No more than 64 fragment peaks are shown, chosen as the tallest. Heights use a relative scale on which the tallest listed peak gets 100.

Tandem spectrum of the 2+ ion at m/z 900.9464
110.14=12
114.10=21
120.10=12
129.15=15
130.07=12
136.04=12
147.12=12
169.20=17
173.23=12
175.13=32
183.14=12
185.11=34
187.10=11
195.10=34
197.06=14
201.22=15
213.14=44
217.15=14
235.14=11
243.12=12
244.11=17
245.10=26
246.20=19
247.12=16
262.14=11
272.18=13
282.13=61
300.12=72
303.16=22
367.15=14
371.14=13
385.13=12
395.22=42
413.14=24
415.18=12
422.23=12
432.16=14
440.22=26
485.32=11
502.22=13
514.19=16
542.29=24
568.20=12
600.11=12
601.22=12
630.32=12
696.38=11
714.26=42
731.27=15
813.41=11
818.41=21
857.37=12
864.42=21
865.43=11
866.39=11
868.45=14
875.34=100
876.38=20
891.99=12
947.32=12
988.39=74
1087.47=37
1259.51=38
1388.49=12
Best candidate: (+42.01)-VASLEGDVLGSYQHGAR [90%]
Chemical formula: C77H121N23O27
Calculated monoisotopic mass: 1799.8802 Da
Order taken from the database: V1-A2, G6-D7, G15-A16
Peak assignments: 875.34 = y8, 988.39 = y9, 300.12 = b3, 282.13 = b3-H2O, 213.14 = b2, 714.26 = b7, 395.22 = b4-H2O, 1259.51 = y12, 1087.47 = y10, 185.11 = a2, 195.10 = b2-H2O, 175.13 = y1, 440.22 = y4, 413.14 = b4, 542.29 = b5, 303.16 = y3, 114.10 = a1, 818.41 = y7, 876.38 = y8 iso1, 514.19 = a5, 731.27 = y6, 272.18 = a3, 1388.49 = y13, 568.20 = y5, 385.13 = a4, 110.14 = imm. H, 857.37 = y8-H2O, 136.04 = imm. Y, 630.32 = y12²⁺, 891.99 = p-H2O²⁺, 422.23 = y4-H2O, 813.41 = b8, 696.38 = b7-H2O

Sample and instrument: The biological source of the sample is Salmonella phage SPN3US. Sample conditions: material: cells; medium: M9CA medium with glucose. Peptides were generated by digestion with trypsin. The mass spectrometer was Orbitrap Fusion Lumos. Fragments were measured at unit resolution, so match them within 0.5 m/z.